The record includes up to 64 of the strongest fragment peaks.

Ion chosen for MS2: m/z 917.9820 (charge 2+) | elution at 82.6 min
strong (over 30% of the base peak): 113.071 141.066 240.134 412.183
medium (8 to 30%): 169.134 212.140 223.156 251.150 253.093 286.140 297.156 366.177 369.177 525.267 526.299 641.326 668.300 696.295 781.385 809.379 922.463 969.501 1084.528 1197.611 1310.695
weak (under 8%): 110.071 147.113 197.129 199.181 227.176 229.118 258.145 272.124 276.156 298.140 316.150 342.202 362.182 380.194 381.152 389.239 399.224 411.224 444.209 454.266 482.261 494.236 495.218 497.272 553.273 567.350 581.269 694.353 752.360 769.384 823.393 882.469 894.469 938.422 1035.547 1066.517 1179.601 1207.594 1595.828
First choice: [+43.0058]-PVGDLLIDSLQDHIEK
Conf.: tentative
Close rivals: [+43.0058]-PVGDLLIDSLQDHLEK (tentative)
Mass alone cannot separate the I and L versions.
Neutral mass: 1833.949 Da
Assignments (best match):
H immonium	110.07
a1	113.07
b1	141.07
y1	147.11
internal LL-CO	199.18
a2	212.14
internal HI-CO	223.16
internal LL	227.18
internal DL	229.12
b2	240.13
internal HI	251.15
internal DH	253.09
y2-H2O	258.15
internal VGD	272.12
y2	276.16
internal GDL	286.14
b3	297.16
internal IDS-H2O	298.14
internal IDS	316.15
internal DLL	342.20
internal HIE-H2O	362.18
internal DHI	366.18
internal HIE	380.19
internal QDH	381.15
y3	389.24
internal GDLL	399.22
b4	412.18
internal DSLQ	444.21
internal LQDH	494.24
internal DHIE	495.22
a5	497.27
b5	525.27
y4	526.30
y5	641.33
y6-NH3	752.36
y6	769.38
y7	882.47
y8	969.50
y9-H2O	1066.52
y9	1084.53
y10-H2O	1179.60
y10	1197.61
y11	1310.70
y14	1595.83

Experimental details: This one is from Homo sapiens. Recorded for this sample: clinical group: histologically normal; time: fetal; material: placenta; extract: basic reversed-phase peptide fractionation; method: basic reversed-phase fractionation, LTQ Orbitrap Elite; fraction: 24. Proteins were digested with trypsin. Which fragmentation method? HCD.